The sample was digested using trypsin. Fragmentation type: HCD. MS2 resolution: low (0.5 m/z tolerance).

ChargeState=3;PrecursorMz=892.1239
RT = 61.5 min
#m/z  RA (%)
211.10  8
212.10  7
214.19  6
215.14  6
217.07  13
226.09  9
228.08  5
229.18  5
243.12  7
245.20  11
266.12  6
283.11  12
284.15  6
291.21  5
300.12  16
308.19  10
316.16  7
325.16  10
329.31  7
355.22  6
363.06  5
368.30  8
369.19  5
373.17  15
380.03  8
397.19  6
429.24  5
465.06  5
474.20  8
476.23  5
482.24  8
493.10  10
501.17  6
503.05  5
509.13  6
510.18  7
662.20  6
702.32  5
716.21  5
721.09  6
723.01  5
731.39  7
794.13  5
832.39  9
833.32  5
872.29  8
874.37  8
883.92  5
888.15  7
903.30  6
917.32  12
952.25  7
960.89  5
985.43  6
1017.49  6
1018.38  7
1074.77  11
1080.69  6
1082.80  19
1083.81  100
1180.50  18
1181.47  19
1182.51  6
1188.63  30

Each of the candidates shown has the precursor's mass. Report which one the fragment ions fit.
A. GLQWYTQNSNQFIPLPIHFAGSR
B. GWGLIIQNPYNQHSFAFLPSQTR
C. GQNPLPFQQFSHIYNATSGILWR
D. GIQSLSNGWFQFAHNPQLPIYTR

C. b and y ions matched to peaks: 1 for A, 2 for B, 13 for C and 2 for D.

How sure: confident
Assigned peaks:
283.11  b3-NH3
300.12  b3
397.19  b4
474.20  y3
482.24  a5
493.10  b5-NH3
510.18  b5
731.39  y6
832.39  y7
833.32  y7 13C
903.30  y8
960.89  y16++
1017.49  y9
1082.80  y18++
1180.50  y10